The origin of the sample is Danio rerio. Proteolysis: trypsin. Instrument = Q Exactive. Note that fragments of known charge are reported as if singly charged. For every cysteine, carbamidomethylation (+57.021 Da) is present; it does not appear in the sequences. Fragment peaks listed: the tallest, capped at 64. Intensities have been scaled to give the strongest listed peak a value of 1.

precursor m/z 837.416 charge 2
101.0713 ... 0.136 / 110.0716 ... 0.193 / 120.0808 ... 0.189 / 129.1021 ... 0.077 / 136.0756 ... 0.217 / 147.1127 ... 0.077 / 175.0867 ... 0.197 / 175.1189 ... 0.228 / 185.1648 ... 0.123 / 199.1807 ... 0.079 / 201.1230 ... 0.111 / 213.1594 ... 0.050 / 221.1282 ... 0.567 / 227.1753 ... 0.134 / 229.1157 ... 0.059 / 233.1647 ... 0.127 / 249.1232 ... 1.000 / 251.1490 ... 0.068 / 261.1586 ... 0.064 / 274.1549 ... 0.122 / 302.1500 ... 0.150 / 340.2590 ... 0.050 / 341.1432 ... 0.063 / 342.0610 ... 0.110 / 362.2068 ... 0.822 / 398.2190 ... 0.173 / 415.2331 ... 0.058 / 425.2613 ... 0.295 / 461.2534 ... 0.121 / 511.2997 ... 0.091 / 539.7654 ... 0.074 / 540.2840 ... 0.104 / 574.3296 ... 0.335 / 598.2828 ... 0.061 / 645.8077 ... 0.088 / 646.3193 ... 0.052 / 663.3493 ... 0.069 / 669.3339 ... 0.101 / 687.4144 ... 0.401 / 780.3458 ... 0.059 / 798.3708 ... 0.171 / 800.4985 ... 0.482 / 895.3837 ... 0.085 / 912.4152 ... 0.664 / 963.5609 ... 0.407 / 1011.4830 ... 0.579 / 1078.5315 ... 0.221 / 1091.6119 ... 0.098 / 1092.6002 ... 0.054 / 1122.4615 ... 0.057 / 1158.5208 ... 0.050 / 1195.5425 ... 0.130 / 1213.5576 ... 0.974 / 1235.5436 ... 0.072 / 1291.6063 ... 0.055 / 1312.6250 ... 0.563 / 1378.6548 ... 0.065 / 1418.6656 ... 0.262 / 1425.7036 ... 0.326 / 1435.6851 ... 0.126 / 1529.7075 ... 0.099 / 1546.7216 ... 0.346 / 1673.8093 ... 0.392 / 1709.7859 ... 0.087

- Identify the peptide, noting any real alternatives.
  TFLVW[Oxidation]VNEEDHLR, 90%

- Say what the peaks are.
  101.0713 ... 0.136 [none] / 110.0716 ... 0.193 [immonium H] / 120.0808 ... 0.189 [immonium F] / 129.1021 ... 0.077 [none] / 136.0756 ... 0.217 [none] / 147.1127 ... 0.077 [none] / 175.0867 ... 0.197 [none] / 175.1189 ... 0.228 [y(1)] / 185.1648 ... 0.123 [int(LV-CO)] / 199.1807 ... 0.079 [none] / 201.1230 ... 0.111 [none] / 213.1594 ... 0.050 [int(LV)] / 221.1282 ... 0.567 [a(2)] / 227.1753 ... 0.134 [none] / 229.1157 ... 0.059 [none] / 233.1647 ... 0.127 [int(FL-CO)] / 249.1232 ... 1.000 [b(2)] / 251.1490 ... 0.068 [int(HL)] / 261.1586 ... 0.064 [int(FL)] / 274.1549 ... 0.122 [int(VW[Oxidation]-CO)] / 302.1500 ... 0.150 [int(VW[Oxidation])] / 340.2590 ... 0.050 [none] / 341.1432 ... 0.063 [none] / 342.0610 ... 0.110 [none] / 362.2068 ... 0.822 [b(3)] / 398.2190 ... 0.173 [none] / 415.2331 ... 0.058 [int(LVW[Oxidation])] / 425.2613 ... 0.295 [y(3)] / 461.2534 ... 0.121 [none] / 511.2997 ... 0.091 [none] / 539.7654 ... 0.074 [none] / 540.2840 ... 0.104 [y(4)] / 574.3296 ... 0.335 [none] / 598.2828 ... 0.061 [y(9)-H2O^2] / 645.8077 ... 0.088 [none] / 646.3193 ... 0.052 [none] / 663.3493 ... 0.069 [b(5)] / 669.3339 ... 0.101 [y(5)] / 687.4144 ... 0.401 [none] / 780.3458 ... 0.059 [none] / 798.3708 ... 0.171 [y(6)] / 800.4985 ... 0.482 [none] / 895.3837 ... 0.085 [y(7)-NH3] / 912.4152 ... 0.664 [y(7)] / 963.5609 ... 0.407 [none] / 1011.4830 ... 0.579 [y(8)] / 1078.5315 ... 0.221 [none] / 1091.6119 ... 0.098 [none] / 1092.6002 ... 0.054 [none] / 1122.4615 ... 0.057 [none] / 1158.5208 ... 0.050 [none] / 1195.5425 ... 0.130 [y(9)-H2O] / 1213.5576 ... 0.974 [y(9)] / 1235.5436 ... 0.072 [none] / 1291.6063 ... 0.055 [none] / 1312.6250 ... 0.563 [y(10)] / 1378.6548 ... 0.065 [none] / 1418.6656 ... 0.262 [none] / 1425.7036 ... 0.326 [y(11)] / 1435.6851 ... 0.126 [none] / 1529.7075 ... 0.099 [none] / 1546.7216 ... 0.346 [none] / 1673.8093 ... 0.392 [none] / 1709.7859 ... 0.087 [none]

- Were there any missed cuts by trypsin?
  Count: 0.

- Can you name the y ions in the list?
  y1, y3, y4, y5, y6, y7, y8, y9, y10 and y11.

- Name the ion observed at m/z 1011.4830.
  m/z 1011.4830 is labelled y(8), which refers to the last 8 residues (VNEEDHLR), charge 1+.

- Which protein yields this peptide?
  creatine kinase (ckba, A0A8M6Z2B4), residues 225 to 237; it is shared, with other genes numbering 3.